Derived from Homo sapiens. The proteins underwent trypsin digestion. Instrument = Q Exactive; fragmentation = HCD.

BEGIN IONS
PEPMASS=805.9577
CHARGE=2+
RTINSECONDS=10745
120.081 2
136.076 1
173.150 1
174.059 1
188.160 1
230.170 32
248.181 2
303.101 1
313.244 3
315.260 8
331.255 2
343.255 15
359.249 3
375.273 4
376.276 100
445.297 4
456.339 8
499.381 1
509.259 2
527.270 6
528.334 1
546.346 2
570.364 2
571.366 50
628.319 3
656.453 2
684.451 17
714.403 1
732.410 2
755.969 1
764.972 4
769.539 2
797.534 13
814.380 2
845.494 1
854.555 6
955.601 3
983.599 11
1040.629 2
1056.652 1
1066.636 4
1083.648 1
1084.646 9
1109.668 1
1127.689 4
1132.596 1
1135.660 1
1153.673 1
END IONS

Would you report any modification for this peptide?
Yes (a TMT 6/10/11-plex tag on the N-terminus, trioxidation on C9 and a TMT 6/10/11-plex tag on K10).

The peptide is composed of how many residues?
10 amino acid residues.

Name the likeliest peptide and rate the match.
(tmt)-ILDILGETC(triox)K(tmt) 90%

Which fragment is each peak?
- 376.276: y1
- 527.270: y2
- 628.319: y3
- 814.380: y5
- 343.255: b1
- 456.339: b2
- 571.366: b3
- 684.451: b4
- 797.534: b5
- 854.555: b6
- 983.599: b7
- 1084.646: b8
- 359.249: y1-NH3
- 509.259: y2-H2O
- 1066.636: b8-H2O
- 315.260: a1
- 656.453: a4
- 769.539: a5
- 955.601: a7
- 1056.652: a8
- 230.170: tag ion